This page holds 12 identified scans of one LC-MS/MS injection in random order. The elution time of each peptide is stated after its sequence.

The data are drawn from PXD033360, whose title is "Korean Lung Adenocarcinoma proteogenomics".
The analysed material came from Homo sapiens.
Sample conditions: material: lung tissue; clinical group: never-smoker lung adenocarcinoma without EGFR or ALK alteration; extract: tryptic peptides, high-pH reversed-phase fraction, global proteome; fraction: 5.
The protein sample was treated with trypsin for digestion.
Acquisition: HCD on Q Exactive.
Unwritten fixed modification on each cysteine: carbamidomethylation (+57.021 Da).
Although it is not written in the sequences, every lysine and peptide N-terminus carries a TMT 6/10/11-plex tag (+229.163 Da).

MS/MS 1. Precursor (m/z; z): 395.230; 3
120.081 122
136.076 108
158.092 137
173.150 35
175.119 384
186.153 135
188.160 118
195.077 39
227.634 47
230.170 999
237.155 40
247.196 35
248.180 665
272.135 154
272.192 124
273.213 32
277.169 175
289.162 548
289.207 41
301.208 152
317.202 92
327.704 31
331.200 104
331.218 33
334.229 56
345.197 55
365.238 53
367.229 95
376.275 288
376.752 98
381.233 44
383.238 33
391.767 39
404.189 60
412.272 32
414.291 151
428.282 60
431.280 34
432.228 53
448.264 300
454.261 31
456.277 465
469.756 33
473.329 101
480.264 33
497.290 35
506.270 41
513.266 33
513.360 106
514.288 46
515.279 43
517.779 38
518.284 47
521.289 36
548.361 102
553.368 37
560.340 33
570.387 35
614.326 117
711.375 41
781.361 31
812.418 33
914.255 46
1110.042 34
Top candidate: SRPPLDNR
Posterior probability: 0.99
Peak labels:
m/z 175.12: y1
m/z 289.16: y2
m/z 404.19: y3
m/z 614.33: y5
m/z 711.38: y6
m/z 317.20: b1
m/z 237.16: b2++
m/z 448.26: b6++
m/z 158.09: y1-NH3
m/z 272.14: y2-NH3
m/z 456.28: b2-NH3
m/z 277.17: b3-NH3++
m/z 289.21: a1
m/z 230.17: whole tag
Recorded at 63.3 min

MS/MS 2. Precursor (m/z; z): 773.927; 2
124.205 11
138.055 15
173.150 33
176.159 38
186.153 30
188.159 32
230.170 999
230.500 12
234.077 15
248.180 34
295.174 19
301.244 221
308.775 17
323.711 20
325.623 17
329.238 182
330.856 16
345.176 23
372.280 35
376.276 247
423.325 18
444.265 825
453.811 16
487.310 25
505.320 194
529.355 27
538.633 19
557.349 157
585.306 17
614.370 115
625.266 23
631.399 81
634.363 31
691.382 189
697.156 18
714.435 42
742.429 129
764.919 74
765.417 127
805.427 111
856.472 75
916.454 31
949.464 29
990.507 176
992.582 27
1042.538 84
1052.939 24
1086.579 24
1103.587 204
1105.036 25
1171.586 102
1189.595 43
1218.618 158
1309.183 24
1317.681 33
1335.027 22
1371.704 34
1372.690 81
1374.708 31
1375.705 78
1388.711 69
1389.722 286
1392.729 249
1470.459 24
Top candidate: VDLGQNGEEK
Posterior probability: 0.99
Peak labels:
m/z 376.28: y1
m/z 505.32: y2
m/z 634.36: y3
m/z 691.38: y4
m/z 805.43: y5
m/z 990.51: y7
m/z 1103.59: y8
m/z 1218.62: y9
m/z 329.24: b1
m/z 444.27: b2
m/z 557.35: b3
m/z 614.37: b4
m/z 742.43: b5
m/z 856.47: b6
m/z 1042.54: b8
m/z 1171.59: b9
m/z 487.31: y2-H2O
m/z 916.45: y6-NH3
m/z 301.24: a1
m/z 529.36: a3
m/z 714.44: a5
m/z 764.92: precursor-H2O++
m/z 765.42: precursor-NH3++
m/z 230.17: whole tag
Recorded at 105.9 min

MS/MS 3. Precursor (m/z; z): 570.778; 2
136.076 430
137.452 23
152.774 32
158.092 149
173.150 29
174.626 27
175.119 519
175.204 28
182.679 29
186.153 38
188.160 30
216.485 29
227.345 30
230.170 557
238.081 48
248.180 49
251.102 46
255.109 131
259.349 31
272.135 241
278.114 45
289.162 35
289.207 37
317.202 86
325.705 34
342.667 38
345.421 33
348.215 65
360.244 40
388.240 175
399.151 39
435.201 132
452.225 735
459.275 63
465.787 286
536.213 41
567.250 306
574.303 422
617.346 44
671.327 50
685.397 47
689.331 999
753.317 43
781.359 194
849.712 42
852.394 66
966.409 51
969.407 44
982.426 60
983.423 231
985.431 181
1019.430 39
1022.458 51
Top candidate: SAADDYNR
Posterior probability: 0.99
Peak labels:
m/z 175.12: y1
m/z 289.16: y2
m/z 452.23: y3
m/z 567.25: y4
m/z 753.32: y6
m/z 317.20: b1
m/z 388.24: b2
m/z 459.28: b3
m/z 574.30: b4
m/z 689.33: b5
m/z 852.39: b6
m/z 158.09: y1-NH3
m/z 272.14: y2-NH3
m/z 435.20: y3-NH3
m/z 289.21: a1
m/z 360.24: a2
m/z 278.11: internal-YN
m/z 136.08: immonium Y
m/z 230.17: whole tag
Recorded at 65.1 min

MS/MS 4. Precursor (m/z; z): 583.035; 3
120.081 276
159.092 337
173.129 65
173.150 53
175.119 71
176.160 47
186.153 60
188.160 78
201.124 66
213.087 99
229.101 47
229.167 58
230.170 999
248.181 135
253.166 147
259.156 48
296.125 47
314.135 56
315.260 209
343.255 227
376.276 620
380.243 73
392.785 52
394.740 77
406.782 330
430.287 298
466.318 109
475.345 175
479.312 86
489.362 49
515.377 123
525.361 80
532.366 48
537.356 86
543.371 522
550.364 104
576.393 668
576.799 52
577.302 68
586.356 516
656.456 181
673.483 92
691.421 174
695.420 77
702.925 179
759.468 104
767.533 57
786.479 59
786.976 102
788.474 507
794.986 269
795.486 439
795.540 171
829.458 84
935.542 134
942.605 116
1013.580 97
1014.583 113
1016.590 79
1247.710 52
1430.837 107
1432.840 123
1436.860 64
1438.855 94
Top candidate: ISIIRFPDTVK
Posterior probability: 0.99
Peak labels:
m/z 376.28: y1
m/z 475.35: y2
m/z 576.39: y3
m/z 691.42: y4
m/z 788.47: y5
m/z 394.74: y5++
m/z 935.54: y6
m/z 702.93: y10++
m/z 343.26: b1
m/z 430.29: b2
m/z 543.37: b3
m/z 656.46: b4
m/z 406.78: b5++
m/z 586.36: b8++
m/z 525.36: b3-H2O
m/z 942.61: b6-NH3
m/z 315.26: a1
m/z 515.38: a3
m/z 173.13: internal-SI-CO
m/z 201.12: internal-SI
m/z 213.09: internal-PD
m/z 296.13: internal-PDT-H2O
m/z 314.14: internal-PDT
m/z 120.08: immonium F
m/z 230.17: whole tag
Recorded at 149.1 min

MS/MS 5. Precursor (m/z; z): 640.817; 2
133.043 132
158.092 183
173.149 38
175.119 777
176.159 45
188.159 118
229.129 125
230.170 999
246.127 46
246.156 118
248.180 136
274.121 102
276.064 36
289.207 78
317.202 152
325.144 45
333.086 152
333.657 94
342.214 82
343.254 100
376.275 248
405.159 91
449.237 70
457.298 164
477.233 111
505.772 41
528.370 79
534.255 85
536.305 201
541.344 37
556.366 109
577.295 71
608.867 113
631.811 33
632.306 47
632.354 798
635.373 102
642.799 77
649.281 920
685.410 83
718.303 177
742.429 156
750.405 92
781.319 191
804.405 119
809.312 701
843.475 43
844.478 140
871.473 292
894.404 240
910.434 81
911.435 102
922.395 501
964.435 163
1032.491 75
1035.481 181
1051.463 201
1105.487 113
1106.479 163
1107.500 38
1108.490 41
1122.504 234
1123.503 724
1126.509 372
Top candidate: SCGDCLLAR
Posterior probability: 0.99
Peak labels:
m/z 175.12: y1
m/z 246.16: y2
m/z 632.35: y5
m/z 804.41: y7
m/z 964.44: y8
m/z 317.20: b1
m/z 477.23: b2
m/z 534.26: b3
m/z 649.28: b4
m/z 809.31: b5
m/z 922.40: b6
m/z 1035.48: b7
m/z 158.09: y1-NH3
m/z 229.13: y2-NH3
m/z 342.21: y3-NH3
m/z 289.21: a1
m/z 449.24: a2
m/z 781.32: a5
m/z 894.40: a6
m/z 631.81: precursor-H2O++
m/z 632.31: precursor-NH3++
m/z 246.13: internal-CL-CO
m/z 274.12: internal-CL
m/z 276.06: internal-DC
m/z 333.09: internal-CGD
m/z 133.04: immonium C(cam)
m/z 230.17: whole tag
Probably co-isolated: LNVEGEHCDVCK (3+), giving y1 376.28, b2 457.30, y2 536.31, b3 556.37, y3 635.37, b4 685.41, b5 742.43, y4 750.41, b6 871.47, y5 910.43
Recorded at 100.2 min

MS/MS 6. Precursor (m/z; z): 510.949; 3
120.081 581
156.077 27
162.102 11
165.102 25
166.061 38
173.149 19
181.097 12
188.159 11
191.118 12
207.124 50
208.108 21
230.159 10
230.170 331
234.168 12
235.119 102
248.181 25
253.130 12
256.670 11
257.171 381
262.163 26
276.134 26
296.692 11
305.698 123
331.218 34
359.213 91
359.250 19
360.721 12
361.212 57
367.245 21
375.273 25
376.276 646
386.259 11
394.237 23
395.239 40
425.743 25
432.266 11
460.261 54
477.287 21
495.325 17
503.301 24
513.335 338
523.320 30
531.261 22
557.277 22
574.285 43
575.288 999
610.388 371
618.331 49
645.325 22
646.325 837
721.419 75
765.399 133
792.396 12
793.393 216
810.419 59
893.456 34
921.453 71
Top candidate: ETDAFQPHK
Posterior probability: 0.99
Peak labels:
m/z 376.28: y1
m/z 513.34: y2
m/z 257.17: y2++
m/z 610.39: y3
m/z 305.70: y3++
m/z 359.21: b1
m/z 460.26: b2
m/z 575.29: b3
m/z 646.33: b4
m/z 793.39: b5
m/z 921.45: b6
m/z 359.25: y1-NH3
m/z 495.33: y2-H2O
m/z 721.42: y4-NH3
m/z 361.21: y4-NH3++
m/z 557.28: b3-H2O
m/z 331.22: a1
m/z 432.27: a2
m/z 618.33: a4
m/z 765.40: a5
m/z 893.46: a6
m/z 207.12: internal-PH-CO
m/z 235.12: internal-PH
m/z 276.13: internal-FQ
m/z 120.08: immonium F
m/z 230.17: whole tag
Recorded at 94.1 min

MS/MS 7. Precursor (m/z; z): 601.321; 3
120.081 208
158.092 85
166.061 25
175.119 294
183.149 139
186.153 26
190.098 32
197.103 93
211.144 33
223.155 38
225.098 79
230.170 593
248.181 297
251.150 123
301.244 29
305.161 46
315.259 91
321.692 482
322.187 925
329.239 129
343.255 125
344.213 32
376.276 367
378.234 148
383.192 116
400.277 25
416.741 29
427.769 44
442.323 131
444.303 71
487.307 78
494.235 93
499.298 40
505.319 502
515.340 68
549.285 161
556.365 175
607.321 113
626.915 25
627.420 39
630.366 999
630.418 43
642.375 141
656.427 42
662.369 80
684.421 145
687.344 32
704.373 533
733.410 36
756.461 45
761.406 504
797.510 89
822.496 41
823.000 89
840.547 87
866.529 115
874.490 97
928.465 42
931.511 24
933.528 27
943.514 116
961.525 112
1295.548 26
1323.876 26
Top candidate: LTADMISHPLGDFR
Posterior probability: 0.99
Peak labels:
m/z 175.12: y1
m/z 322.19: y2
m/z 494.24: y4
m/z 607.32: y5
m/z 704.37: y6
m/z 928.47: y8
m/z 343.26: b1
m/z 444.30: b2
m/z 515.34: b3
m/z 630.37: b4
m/z 761.41: b5
m/z 874.49: b6
m/z 961.53: b7
m/z 158.09: y1-NH3
m/z 305.16: y2-NH3
m/z 687.34: y6-NH3
m/z 943.51: b7-H2O
m/z 315.26: a1
m/z 733.41: a5
m/z 933.53: a7
m/z 183.15: internal-PL-CO
m/z 197.10: internal-SH-CO
m/z 211.14: internal-PL
m/z 225.10: internal-SH
m/z 383.19: internal-PLGD
m/z 120.08: immonium F
m/z 230.17: whole tag
Recorded at 150.8 min

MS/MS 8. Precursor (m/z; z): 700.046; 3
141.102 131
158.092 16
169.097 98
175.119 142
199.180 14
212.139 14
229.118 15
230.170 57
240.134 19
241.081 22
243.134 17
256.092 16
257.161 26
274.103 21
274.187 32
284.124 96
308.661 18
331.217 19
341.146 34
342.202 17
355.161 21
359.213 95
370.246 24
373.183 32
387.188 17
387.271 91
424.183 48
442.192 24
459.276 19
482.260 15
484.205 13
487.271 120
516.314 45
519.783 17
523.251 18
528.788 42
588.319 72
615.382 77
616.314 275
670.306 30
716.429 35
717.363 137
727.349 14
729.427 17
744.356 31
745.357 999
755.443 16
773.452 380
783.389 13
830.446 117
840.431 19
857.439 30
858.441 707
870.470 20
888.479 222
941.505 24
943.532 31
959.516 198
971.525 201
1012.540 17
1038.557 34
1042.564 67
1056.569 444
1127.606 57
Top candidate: EQEELLAPADGTVELVR
Posterior probability: 0.99
Peak labels:
m/z 175.12: y1
m/z 274.19: y2
m/z 387.27: y3
m/z 516.31: y4
m/z 615.38: y5
m/z 716.43: y6
m/z 773.45: y7
m/z 888.48: y8
m/z 959.52: y9
m/z 1056.57: y10
m/z 528.79: y10++
m/z 1127.61: y11
m/z 870.47: y16++
m/z 359.21: b1
m/z 487.27: b2
m/z 616.31: b3
m/z 745.36: b4
m/z 858.44: b5
m/z 971.53: b6
m/z 1042.56: b7
m/z 158.09: y1-NH3
m/z 257.16: y2-NH3
m/z 370.25: y3-NH3
m/z 755.44: y7-H2O
m/z 941.51: y9-H2O
m/z 1038.56: y10-H2O
m/z 519.78: y10-H2O++
m/z 727.35: b4-H2O
m/z 840.43: b5-H2O
m/z 331.22: a1
m/z 459.28: a2
m/z 588.32: a3
m/z 717.36: a4
m/z 830.45: a5
m/z 943.53: a6
m/z 141.10: internal-AP-CO
m/z 169.10: internal-AP
m/z 229.12: internal-VE
m/z 240.13: internal-APA
m/z 243.13: internal-EL
m/z 256.09: internal-DGT-H2O
m/z 274.10: internal-DGT
m/z 284.12: internal-PAD
m/z 341.15: internal-PADG
m/z 342.20: internal-VEL
m/z 355.16: internal-APAD
m/z 387.19: internal-GTVE
m/z 442.19: internal-PADGT
m/z 230.17: whole tag
Recorded at 151.2 min

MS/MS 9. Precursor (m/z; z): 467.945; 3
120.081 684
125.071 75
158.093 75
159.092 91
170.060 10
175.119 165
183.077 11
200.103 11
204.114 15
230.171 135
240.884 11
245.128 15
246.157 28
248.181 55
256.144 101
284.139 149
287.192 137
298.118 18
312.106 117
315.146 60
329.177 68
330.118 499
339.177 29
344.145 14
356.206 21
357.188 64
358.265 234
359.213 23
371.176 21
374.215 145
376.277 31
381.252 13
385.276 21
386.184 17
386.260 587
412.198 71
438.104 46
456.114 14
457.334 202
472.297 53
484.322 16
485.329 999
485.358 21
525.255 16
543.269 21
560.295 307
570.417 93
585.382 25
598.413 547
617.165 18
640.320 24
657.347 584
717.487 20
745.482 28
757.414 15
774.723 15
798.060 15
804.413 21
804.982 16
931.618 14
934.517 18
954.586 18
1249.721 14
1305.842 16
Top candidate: GVVLFPWQAR
Posterior probability: 0.99
Peak labels:
m/z 175.12: y1
m/z 246.16: y2
m/z 374.22: y3
m/z 560.30: y4
m/z 657.35: y5
m/z 329.18: y5++
m/z 804.41: y6
m/z 287.19: b1
m/z 386.26: b2
m/z 485.33: b3
m/z 598.41: b4
m/z 745.48: b5
m/z 158.09: y1-NH3
m/z 356.21: y3-H2O
m/z 357.19: y3-NH3
m/z 543.27: y4-NH3
m/z 640.32: y5-NH3
m/z 358.27: a2
m/z 457.33: a3
m/z 570.42: a4
m/z 717.49: a5
m/z 200.10: internal-QA
m/z 245.13: internal-FP
m/z 256.14: internal-PW-CO
m/z 284.14: internal-PW
m/z 315.15: internal-WQ
m/z 386.18: internal-WQA
m/z 412.20: internal-PWQ
m/z 120.08: immonium F
m/z 159.09: immonium W
m/z 230.17: whole tag
Recorded at 164.2 min

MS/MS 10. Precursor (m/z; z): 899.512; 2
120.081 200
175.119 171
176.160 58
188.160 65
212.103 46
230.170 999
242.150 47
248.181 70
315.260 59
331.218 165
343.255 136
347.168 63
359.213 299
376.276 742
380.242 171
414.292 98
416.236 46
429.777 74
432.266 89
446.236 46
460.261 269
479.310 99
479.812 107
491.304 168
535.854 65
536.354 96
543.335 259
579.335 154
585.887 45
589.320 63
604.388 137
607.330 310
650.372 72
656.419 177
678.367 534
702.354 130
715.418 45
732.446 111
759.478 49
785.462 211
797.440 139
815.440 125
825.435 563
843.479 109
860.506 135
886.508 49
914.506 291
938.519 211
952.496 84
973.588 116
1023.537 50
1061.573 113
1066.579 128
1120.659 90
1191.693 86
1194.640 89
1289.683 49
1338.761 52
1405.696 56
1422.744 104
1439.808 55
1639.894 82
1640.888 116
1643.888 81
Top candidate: ETFAFIQQLDK
Posterior probability: 0.99
Peak labels:
m/z 376.28: y1
m/z 491.30: y2
m/z 604.39: y3
m/z 732.45: y4
m/z 860.51: y5
m/z 973.59: y6
m/z 1120.66: y7
m/z 1191.69: y8
m/z 1338.76: y9
m/z 1439.81: y10
m/z 359.21: b1
m/z 460.26: b2
m/z 607.33: b3
m/z 678.37: b4
m/z 825.44: b5
m/z 938.52: b6
m/z 1066.58: b7
m/z 1194.64: b8
m/z 1422.74: b10
m/z 715.42: y4-NH3
m/z 843.48: y5-NH3
m/z 589.32: b3-H2O
m/z 331.22: a1
m/z 432.27: a2
m/z 579.34: a3
m/z 650.37: a4
m/z 797.44: a5
m/z 242.15: internal-IQ
m/z 120.08: immonium F
m/z 230.17: whole tag
Recorded at 163.2 min

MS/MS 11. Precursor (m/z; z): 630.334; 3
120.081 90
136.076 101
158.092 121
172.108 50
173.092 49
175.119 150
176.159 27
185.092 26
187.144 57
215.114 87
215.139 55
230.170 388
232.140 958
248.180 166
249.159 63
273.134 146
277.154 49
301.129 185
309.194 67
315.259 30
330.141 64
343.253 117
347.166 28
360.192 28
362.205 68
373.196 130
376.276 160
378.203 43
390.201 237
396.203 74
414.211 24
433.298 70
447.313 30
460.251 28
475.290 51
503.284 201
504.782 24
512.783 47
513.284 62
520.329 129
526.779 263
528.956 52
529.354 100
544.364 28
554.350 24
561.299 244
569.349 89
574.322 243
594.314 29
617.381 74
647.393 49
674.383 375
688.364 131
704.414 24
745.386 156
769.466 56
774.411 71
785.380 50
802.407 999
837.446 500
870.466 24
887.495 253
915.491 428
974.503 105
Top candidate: CLANGGIHYITLDGR
Posterior probability: 0.99
Peak labels:
m/z 175.12: y1
m/z 232.14: y2
m/z 347.17: y3
m/z 460.25: y4
m/z 561.30: y5
m/z 674.38: y6
m/z 837.45: y7
m/z 974.50: y8
m/z 390.20: b1
m/z 503.28: b2
m/z 574.32: b3
m/z 688.36: b4
m/z 745.39: b5
m/z 802.41: b6
m/z 915.49: b7
m/z 526.78: b8++
m/z 158.09: y1-NH3
m/z 215.11: y2-NH3
m/z 330.14: y3-NH3
m/z 785.38: b6-NH3
m/z 362.21: a1
m/z 475.29: a2
m/z 774.41: a6
m/z 887.50: a7
m/z 187.14: internal-IT-CO
m/z 215.14: internal-IT
m/z 249.16: internal-YI-CO
m/z 273.13: internal-HY-CO
m/z 277.15: internal-YI
m/z 301.13: internal-HY
m/z 360.19: internal-YIT-H2O
m/z 378.20: internal-YIT
m/z 414.21: internal-IHY
m/z 136.08: immonium Y
m/z 230.17: whole tag
Recorded at 130.6 min

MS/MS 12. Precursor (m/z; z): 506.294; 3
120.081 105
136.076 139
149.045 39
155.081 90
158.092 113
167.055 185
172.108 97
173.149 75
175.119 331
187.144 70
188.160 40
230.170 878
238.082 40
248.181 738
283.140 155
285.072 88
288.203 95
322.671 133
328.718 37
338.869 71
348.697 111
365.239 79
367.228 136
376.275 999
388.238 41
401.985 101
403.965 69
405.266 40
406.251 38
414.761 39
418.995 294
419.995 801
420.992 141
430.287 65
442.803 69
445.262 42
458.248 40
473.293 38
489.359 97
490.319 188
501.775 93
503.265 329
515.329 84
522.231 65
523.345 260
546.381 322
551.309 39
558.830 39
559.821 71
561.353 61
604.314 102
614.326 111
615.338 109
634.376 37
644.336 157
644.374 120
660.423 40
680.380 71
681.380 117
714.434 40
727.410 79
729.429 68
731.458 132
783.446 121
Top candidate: GTDTLREVQLR
Posterior probability: 0.99
Peak labels:
m/z 175.12: y1
m/z 288.20: y2
m/z 515.33: y4
m/z 644.37: y5
m/z 388.24: b2
m/z 503.27: b3
m/z 604.31: b4
m/z 501.78: b7++
m/z 551.31: b8++
m/z 615.34: b9++
m/z 158.09: y1-NH3
m/z 783.45: y6-NH3
m/z 230.17: whole tag
Recorded at 103.9 min